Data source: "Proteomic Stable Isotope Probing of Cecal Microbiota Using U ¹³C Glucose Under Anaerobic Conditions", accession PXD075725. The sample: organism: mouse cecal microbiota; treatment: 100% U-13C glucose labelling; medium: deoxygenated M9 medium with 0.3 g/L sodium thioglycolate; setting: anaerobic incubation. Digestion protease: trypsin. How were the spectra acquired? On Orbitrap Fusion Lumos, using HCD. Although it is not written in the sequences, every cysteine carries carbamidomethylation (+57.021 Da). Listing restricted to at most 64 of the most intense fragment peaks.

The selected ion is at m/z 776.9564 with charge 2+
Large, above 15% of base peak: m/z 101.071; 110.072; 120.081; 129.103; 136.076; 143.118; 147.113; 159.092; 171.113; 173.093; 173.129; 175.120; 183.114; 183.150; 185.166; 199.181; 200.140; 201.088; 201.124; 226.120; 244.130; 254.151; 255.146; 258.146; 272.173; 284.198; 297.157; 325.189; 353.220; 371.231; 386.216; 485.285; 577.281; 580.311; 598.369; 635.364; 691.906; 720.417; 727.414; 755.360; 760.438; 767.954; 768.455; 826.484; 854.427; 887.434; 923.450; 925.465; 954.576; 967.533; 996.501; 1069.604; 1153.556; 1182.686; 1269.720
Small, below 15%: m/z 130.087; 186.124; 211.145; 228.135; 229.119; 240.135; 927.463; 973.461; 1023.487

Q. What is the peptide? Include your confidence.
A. LGLSLDKVEIVNPR
Assignment confidence: 99%

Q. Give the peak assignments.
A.
| m/z | ion |
|---|---|
| 143.118 | a2 |
| 171.113 | b2 |
| 173.129 | internal LS-28 |
| 175.120 | y1 |
| 183.114 | internal LS-18 |
| 201.124 | internal LS |
| 229.119 | internal LD |
| 240.135 | internal GLS-18 |
| 244.130 | internal DK |
| 255.146 | y2-17 |
| 258.146 | internal GLS |
| 272.173 | y2 |
| 284.198 | b3 |
| 353.220 | b4-18 |
| 371.231 | b4 |
| 386.216 | y3 |
| 485.285 | y4 |
| 598.369 | y5 |
| 635.364 | y11^2+ |
| 691.906 | y12^2+ |
| 720.417 | y13^2+ |
| 727.414 | y6 |
| 767.954 | p-18^2+ |
| 768.455 | p-18^2+ iso1 |
| 826.484 | y7 |
| 954.576 | y8 |
| 1069.604 | y9 |
| 1182.686 | y10 |
| 1269.720 | y11 |

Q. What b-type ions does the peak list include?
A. b2, b3 and b4.

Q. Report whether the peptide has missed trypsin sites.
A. Total missed: 1 (after K7).

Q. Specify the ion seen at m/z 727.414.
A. The peak at m/z 727.414 is y6: the last 6 residues (EIVNPR), charge 1+.